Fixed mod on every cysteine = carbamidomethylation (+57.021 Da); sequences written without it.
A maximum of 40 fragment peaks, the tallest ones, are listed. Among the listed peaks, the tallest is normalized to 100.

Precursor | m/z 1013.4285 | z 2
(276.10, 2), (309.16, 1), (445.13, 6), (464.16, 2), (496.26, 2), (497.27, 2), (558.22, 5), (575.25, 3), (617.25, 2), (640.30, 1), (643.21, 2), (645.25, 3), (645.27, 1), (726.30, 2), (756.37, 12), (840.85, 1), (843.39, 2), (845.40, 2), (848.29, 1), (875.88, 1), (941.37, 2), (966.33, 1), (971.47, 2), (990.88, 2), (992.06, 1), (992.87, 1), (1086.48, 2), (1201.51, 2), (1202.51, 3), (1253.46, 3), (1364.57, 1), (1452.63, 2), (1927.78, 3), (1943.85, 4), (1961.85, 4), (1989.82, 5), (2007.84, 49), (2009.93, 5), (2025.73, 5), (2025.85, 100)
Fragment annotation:
496.26  y3 +WYK
756.37  y5 +PY
843.39  y6 +S
971.47  y7 +Q
1086.48  y8 +D
1201.51  y9 +D
1364.57  y10 +Y
726.30  y11^2 +S
875.88  y14^2 +EGL
276.10  b2 +QM[Oxidation]
575.25  b5 +EGL
445.13  b4-NH3
558.22  b5-NH3
645.25  b6-NH3
1253.46  b11-NH3
2025.85  p
Candidates: {"QM[Oxidation]EGLSYDDQSPYWYK": 0.99}
Calculated monoisotopic mass: 2024.8462 Da
Mass error: -1.9 ppm
Stretches of unproven order: Q1-M2, E3-L5, P12-Y13, W14-K16

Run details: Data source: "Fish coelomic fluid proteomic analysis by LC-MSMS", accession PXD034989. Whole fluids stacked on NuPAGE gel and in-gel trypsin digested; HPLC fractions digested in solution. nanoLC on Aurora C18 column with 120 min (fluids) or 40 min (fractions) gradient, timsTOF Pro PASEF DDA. The sample was digested using trypsin. Run on timsTOF Pro.